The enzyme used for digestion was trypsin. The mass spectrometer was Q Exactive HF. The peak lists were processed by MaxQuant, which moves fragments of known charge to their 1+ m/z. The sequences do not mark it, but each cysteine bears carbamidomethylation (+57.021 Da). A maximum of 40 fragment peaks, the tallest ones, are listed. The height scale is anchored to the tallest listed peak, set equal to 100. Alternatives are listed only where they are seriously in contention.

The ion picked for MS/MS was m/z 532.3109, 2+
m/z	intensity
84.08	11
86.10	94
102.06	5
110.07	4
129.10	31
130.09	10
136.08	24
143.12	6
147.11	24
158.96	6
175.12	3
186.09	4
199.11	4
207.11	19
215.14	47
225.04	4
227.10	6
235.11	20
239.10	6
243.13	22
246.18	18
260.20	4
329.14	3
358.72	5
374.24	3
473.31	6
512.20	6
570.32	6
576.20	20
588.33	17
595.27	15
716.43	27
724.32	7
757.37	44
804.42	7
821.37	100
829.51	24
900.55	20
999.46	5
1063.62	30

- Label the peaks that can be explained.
  147.11 → y1 +K
260.20 → y2 +I
374.24 → y3 +N
473.31 → y4 +V
588.33 → y5 +D
716.43 → y6 +K
358.72 → y6++
829.51 → y7 +I
900.55 → y8 +A
235.11 → b2 +YA
804.42 → b7
129.10 → y1-H2O
130.09 → y1-NH3
570.32 → y5-H2O
207.11 → a2
329.14 → int(DVN)
84.08 → immonium K-NH3
86.10 → immonium L/I
136.08 → immonium Y

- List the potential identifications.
  1. YAIKDVNIK | high